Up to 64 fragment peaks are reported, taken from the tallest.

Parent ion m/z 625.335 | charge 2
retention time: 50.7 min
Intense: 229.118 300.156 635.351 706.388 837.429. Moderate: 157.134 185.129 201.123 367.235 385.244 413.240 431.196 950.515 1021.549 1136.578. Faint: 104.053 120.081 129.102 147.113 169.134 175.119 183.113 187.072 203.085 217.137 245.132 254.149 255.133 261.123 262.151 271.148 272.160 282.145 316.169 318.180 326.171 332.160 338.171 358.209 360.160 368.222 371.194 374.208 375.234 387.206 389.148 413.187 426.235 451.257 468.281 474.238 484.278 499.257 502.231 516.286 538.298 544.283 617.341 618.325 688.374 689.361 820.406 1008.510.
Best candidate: LDALMAPYLSR, probability 99%
Calculated monoisotopic mass: 1248.6536 Da | Intensity explained: 89% | Bond coverage: 10 of 10 | Protein: Transcription antitermination protein NusB (nusB, Q7N0J0) | Position in protein: 62-72 | Species: Photorhabdus laumondii | Order not fixed by the main ion series: none
Peak annotations:
  104.053 imm(M)
  157.134 internal AL-28
  175.119 y1
  185.129 internal AL
  187.072 internal DA
  201.123 a2
  203.085 internal MA
  217.137 internal LM-28
  229.118 b2
  245.132 internal LM
  261.123 internal PY
  262.151 y2
  272.160 a3
  282.145 b3-18
  300.156 b3
  316.169 internal ALM
  318.180 y5^2+
  332.160 internal APY
  358.209 y3-17
  374.208 internal PYL
  375.234 y3
  385.244 a4
  387.206 internal ALMA
  413.240 b4
  431.196 internal DALM
  516.286 a5
  538.298 y4
  544.283 b5
  617.341 y5-18
  618.325 y5-17
  635.351 y5
  688.374 y6-18
  689.361 y6-17
  706.388 y6
  820.406 y7-17
  837.429 y7
  950.515 y8
  1021.549 y9
  1136.578 y10

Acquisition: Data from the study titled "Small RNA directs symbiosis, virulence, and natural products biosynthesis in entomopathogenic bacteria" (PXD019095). The sample originates from Photorhabdus laumondii. Protein digestion was performed with trypsin. The instrument used was Q Exactive.